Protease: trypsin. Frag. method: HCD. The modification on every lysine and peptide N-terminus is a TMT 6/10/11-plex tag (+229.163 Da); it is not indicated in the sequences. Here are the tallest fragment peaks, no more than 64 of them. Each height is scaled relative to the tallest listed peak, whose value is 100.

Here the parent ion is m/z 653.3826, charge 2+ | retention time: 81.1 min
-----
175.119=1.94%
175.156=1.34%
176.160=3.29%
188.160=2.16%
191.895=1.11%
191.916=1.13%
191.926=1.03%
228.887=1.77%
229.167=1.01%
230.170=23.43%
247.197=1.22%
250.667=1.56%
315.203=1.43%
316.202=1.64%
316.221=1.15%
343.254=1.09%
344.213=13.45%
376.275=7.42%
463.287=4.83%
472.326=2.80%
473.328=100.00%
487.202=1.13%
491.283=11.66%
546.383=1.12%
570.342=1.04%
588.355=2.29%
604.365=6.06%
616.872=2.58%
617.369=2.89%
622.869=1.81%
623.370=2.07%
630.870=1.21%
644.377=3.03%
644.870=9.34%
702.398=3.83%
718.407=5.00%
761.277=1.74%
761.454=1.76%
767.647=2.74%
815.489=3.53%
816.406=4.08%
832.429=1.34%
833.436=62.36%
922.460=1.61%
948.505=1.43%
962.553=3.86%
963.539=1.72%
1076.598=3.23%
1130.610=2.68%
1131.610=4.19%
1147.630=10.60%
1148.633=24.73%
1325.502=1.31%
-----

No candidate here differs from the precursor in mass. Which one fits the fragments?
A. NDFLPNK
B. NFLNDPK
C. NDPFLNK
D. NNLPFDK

B
Matching b and y ions: 3 for A, 11 for B, 3 for C and 3 for D.

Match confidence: very strong
Peak annotations: 230.170 whole tag, 316.221 a1+, 344.213 b1+, 376.275 y1+, 463.287 a2+, 473.328 y2+, 491.283 b2+, 570.342 y3-H2O+, 588.355 y3+, 604.365 b3+, 644.377 prec-H2O++, 644.870 prec-NH3++, 702.398 y4+, 718.407 b4+, 815.489 y5+, 816.406 b5-NH3+, 833.436 b5+, 962.553 y6+